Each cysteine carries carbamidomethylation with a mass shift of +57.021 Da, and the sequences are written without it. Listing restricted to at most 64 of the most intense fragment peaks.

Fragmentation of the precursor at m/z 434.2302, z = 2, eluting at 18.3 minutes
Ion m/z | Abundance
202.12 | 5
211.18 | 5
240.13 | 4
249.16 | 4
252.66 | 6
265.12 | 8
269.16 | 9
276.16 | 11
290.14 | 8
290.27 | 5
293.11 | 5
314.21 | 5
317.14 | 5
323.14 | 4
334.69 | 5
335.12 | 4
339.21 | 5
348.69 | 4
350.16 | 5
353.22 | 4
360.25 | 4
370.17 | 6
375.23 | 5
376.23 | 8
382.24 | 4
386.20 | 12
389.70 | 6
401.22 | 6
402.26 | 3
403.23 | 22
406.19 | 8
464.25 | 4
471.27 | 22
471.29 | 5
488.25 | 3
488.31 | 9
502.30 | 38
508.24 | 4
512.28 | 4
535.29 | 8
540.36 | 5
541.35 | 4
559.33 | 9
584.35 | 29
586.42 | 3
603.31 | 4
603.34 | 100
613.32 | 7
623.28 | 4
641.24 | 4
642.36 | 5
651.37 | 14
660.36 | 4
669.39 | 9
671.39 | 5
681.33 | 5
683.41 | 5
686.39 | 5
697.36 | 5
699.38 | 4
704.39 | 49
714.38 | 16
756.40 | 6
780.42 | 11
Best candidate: YTTVIDR
Match confidence: very strong, 99%
Formula: C38H62N10O13 | Calculated monoisotopic mass: 866.4498 Da | Mass error: -4.5 ppm | Source protein: tRNA-specific 2-thiouridylase MnmA (mnmA, P58074) | Position in protein: 216-222 | Species: Caulobacter vibrioides | Precursor neutral mass: 866.446 Da | Order taken from the database: D6-R7
Peak assignments:
| m/z | ion |
|---|---|
| 265.12 | b(2) |
| 290.14 | y(2) |
| 386.20 | y(3)-17 |
| 403.23 | y(3) |
| 502.30 | y(4) |
| 603.34 | y(5) |
| 686.39 | y(6)-18 |
| 704.39 | y(6) |

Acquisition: Sample source (organism): Caulobacter vibrioides NA1000. Proteins were digested with trypsin. Source instrument: timsTOF Pro.